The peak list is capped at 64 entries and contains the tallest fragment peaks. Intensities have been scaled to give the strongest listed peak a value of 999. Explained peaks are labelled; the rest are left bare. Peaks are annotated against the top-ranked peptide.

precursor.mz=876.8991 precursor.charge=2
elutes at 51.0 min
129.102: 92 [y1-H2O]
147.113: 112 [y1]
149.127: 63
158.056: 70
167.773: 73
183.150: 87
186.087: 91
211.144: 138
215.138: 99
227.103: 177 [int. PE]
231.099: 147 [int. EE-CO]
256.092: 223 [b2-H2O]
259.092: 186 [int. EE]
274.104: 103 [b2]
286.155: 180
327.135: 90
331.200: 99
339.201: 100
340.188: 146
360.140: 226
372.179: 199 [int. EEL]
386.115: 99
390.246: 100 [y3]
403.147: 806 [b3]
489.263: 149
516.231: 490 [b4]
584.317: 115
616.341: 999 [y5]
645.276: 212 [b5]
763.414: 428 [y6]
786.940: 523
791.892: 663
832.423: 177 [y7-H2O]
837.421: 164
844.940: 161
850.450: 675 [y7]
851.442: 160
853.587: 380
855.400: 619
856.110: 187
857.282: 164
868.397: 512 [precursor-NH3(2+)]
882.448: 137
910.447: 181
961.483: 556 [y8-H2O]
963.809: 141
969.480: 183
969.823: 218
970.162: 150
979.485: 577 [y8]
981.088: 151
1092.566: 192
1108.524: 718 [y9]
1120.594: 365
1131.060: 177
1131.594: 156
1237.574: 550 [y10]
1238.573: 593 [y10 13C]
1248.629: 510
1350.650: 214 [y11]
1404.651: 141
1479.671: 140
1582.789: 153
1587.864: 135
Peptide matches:
* (carb)-TEELEEESFPERSK | 99%
Elemental formula: C73H113N19O31; Precursor mass error: -0.8 ppm; From protein: Thyroid hormone receptor-associated protein 3 (THRAP3, Q9Y2W1); Protein positions: 487-500; Species: Homo sapiens; Observed mass: 1751.784 Da; Stretches of unproven order: T1-E2, P10-E11, R12-S13

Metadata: The sample was obtained from Homo sapiens. Cleaved with trypsin. Fragmentation type: HCD.